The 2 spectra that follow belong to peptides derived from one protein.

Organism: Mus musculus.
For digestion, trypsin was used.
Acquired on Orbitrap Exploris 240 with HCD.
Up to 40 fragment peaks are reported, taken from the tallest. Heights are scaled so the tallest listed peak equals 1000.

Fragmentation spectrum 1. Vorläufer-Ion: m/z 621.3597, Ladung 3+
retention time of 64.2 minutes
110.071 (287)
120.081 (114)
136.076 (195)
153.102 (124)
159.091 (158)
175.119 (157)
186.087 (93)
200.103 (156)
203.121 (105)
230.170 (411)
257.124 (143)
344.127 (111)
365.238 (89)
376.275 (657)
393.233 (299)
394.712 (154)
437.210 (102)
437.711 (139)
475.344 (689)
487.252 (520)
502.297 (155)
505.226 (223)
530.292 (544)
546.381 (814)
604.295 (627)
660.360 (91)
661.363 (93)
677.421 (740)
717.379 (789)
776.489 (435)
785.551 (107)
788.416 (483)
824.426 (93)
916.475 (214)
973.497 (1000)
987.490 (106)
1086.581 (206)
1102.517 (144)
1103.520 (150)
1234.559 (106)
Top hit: [TMT6plex]-C[Carbamidomethyl]DVIAQGIVMAVK[TMT6plex] [0.99]
Identified fragments:
110.071 (287) (n/a)
120.081 (114) (n/a)
136.076 (195) (n/a)
153.102 (124) (n/a)
159.091 (158) (n/a)
175.119 (157) (n/a)
186.087 (93) (int. QG)
200.103 (156) (int. AQ)
203.121 (105) (n/a)
230.170 (411) (whole tag)
257.124 (143) (int. AQG)
344.127 (111) (n/a)
365.238 (89) (n/a)
376.275 (657) (y1)
393.233 (299) (n/a)
394.712 (154) (n/a)
437.210 (102) (n/a)
437.711 (139) (n/a)
475.344 (689) (y2)
487.252 (520) (n/a)
502.297 (155) (n/a)
505.226 (223) (b2)
530.292 (544) (n/a)
546.381 (814) (y3)
604.295 (627) (b3)
660.360 (91) (n/a)
661.363 (93) (n/a)
677.421 (740) (y4)
717.379 (789) (b4)
776.489 (435) (y5)
785.551 (107) (n/a)
788.416 (483) (b5)
824.426 (93) (n/a)
916.475 (214) (b6)
973.497 (1000) (b7)
987.490 (106) (n/a)
1086.581 (206) (b8)
1102.517 (144) (n/a)
1103.520 (150) (n/a)
1234.559 (106) (n/a)

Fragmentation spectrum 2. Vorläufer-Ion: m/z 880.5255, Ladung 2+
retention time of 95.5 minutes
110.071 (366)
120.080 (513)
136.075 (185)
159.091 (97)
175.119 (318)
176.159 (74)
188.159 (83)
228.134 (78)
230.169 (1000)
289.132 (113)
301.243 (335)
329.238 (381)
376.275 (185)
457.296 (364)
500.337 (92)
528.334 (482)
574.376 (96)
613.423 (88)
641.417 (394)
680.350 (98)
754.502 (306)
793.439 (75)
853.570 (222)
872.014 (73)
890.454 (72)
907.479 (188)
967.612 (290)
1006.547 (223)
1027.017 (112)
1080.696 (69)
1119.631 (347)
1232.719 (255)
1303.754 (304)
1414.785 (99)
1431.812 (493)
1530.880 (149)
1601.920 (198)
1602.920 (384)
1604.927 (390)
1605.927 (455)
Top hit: [TMT6plex]-VQAILVNIFGGIMR [0.99]
Identified fragments:
110.071 (366) (n/a)
120.080 (513) (immonium F)
136.075 (185) (n/a)
159.091 (97) (n/a)
175.119 (318) (y1)
176.159 (74) (n/a)
188.159 (83) (n/a)
228.134 (78) (int. NI)
230.169 (1000) (whole tag)
289.132 (113) (y2-NH3)
301.243 (335) (a1)
329.238 (381) (b1)
376.275 (185) (n/a)
457.296 (364) (b2)
500.337 (92) (a3)
528.334 (482) (b3)
574.376 (96) (n/a)
613.423 (88) (a4)
641.417 (394) (b4)
680.350 (98) (y6)
754.502 (306) (b5)
793.439 (75) (y7)
853.570 (222) (b6)
872.014 (73) (precursor-NH3 2+)
890.454 (72) (y8-NH3)
907.479 (188) (y8)
967.612 (290) (b7)
1006.547 (223) (y9)
1027.017 (112) (n/a)
1080.696 (69) (b8)
1119.631 (347) (y10)
1232.719 (255) (y11)
1303.754 (304) (y12)
1414.785 (99) (y13-NH3)
1431.812 (493) (y13)
1530.880 (149) (n/a)
1601.920 (198) (n/a)
1602.920 (384) (n/a)
1604.927 (390) (n/a)
1605.927 (455) (n/a)

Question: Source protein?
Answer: Succinate--CoA ligase [ADP-forming] subunit beta, mitochondrial (Sucla2, Q9Z2I9).

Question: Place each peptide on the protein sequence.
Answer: VQAILVNIFGGIMR (370-383), CDVIAQGIVMAVK (384-396).

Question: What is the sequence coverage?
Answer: Of the 463 residues in the protein, the peptides cover 27, or 6%.